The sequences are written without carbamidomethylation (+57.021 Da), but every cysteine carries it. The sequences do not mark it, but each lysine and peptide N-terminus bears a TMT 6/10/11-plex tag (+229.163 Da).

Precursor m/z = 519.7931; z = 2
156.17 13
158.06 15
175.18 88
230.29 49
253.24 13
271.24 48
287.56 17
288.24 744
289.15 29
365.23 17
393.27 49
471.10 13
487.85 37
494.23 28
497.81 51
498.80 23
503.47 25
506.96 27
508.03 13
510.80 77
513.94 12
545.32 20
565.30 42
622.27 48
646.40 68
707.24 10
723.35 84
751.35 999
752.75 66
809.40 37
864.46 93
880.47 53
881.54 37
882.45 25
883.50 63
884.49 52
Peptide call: YTAGEIR [near certain, 99%]
Molecular formula: C43[13C]4H76N11[15N]O14
Theoretical neutral mass: 1037.5708 Da
Share of listed intensity explained: 78%
Cleavages seen: 6 of 6
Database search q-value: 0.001
Protein: V-type proton ATPase subunit D 1 (PAPYR_7189, A0ABQ8UDL9)
Location: 61-67
Species: Paratrimastix pyriformis
Precursor neutral mass: 1037.572 Da
Peak assignments: 175.18 y1, 288.24 y2, 545.32 y5, 646.40 y6, 393.27 b1, 494.23 b2, 565.30 b3, 622.27 b4, 751.35 b5, 864.46 b6, 271.24 y2-NH3, 365.23 a1, 723.35 a5, 510.80 p-H2O²⁺

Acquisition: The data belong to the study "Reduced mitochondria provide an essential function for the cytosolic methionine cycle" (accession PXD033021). The sample was taken from Paratrimastix pyriformis. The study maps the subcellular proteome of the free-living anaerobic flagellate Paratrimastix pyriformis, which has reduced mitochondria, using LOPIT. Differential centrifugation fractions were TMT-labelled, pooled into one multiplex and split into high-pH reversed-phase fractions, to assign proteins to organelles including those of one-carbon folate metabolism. Enzyme: trypsin. Data were collected with CID fragmentation on Orbitrap Fusion. Fragment tolerance: 0.5 m/z.